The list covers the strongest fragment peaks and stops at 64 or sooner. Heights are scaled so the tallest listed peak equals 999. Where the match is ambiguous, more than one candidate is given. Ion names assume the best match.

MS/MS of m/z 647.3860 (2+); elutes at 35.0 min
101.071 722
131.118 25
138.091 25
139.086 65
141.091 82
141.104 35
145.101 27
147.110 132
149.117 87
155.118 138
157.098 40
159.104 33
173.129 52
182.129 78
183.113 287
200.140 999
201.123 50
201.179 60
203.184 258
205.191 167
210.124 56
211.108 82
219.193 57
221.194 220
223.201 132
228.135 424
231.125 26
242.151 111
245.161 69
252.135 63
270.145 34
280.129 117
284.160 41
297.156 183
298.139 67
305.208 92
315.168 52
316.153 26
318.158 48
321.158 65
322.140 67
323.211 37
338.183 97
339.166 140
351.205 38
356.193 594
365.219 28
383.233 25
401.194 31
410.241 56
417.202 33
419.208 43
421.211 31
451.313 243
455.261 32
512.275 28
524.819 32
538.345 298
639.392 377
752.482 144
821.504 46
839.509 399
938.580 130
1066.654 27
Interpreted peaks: {"a2+": 200.140, "immonium Q": 101.071, "b3+": 356.193, "b2+": 228.135, "y5+": 839.509, "y3+": 639.392, "y2+": 538.345, "int(SL-H2O)": 183.113, "y1+": 451.313, "int(QVS-H2O)": 297.156, "y4+": 752.482, "b3-NH3+": 339.166, "y6+": 938.580, "int(LQ)": 242.151, "b3-H2O+": 338.183, "b2-NH3+": 211.108, "b2-H2O+": 210.124, "int(SL-CO)": 173.129, "int(QVS)": 315.168, "int(SL)": 201.123, "y5-H2O+": 821.504, "b4+": 455.261, "y7-H2O++": 524.819, "y7+": 1066.654}
Rank 1: NLQVSLTSK[+304.2054] - confident, 99%
Error: -2.5 ppm
Intensity explained: 67%
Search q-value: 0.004
Order not shown by the fragments: N1-L2

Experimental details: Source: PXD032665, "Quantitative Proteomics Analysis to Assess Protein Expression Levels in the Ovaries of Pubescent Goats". The sample under study is from Capra hircus. Recorded for this sample: strain: Anhui white goat; material: ovary; itraq mix: prepubertal and pubertal ovaries. The proteins were cleaved with trypsin. Instrument = Q Exactive HF.